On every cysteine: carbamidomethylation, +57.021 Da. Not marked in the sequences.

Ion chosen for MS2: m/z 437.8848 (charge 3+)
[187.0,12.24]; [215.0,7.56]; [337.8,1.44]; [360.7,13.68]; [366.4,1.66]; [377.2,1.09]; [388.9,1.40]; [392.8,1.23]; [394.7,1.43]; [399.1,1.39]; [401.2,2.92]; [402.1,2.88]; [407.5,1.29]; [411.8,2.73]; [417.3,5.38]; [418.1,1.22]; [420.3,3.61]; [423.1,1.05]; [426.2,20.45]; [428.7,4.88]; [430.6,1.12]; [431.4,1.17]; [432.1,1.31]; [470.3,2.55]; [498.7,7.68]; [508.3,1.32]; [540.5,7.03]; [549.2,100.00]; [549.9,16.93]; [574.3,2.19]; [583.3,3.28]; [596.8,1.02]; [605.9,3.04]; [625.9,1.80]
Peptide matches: {"TLTGHQHNFEK": "99%"}
Mods: none; Formula: C57H86N18O18; Theoretical neutral mass: 1310.6367 Da; Mass error: -3.2 ppm; Share of listed intensity explained: 63%; Bond coverage: 5 of 10; Observed mass: 1310.633 Da; Stretches of unproven order: H5-E10
Marked peaks: 470.3 y7^2+, 498.7 y8^2+, 549.2 y9^2+, 605.9 y10^2+, 215.0 b2, 583.3 b10^2+, 360.7 y9-H2O^3+, 574.3 b10-H2O^2+, 187.0 a2 or b4^2+

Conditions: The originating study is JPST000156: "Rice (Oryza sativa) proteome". Taxonomy: Oryza sativa. Sample details: material: undifferentiated cultured cells; extract: tryptic digest; fraction: IEF fraction 4. Cleavage enzyme: trypsin. The instrument used was LTQ Orbitrap. Expect fragment mass errors of up to 0.5 m/z.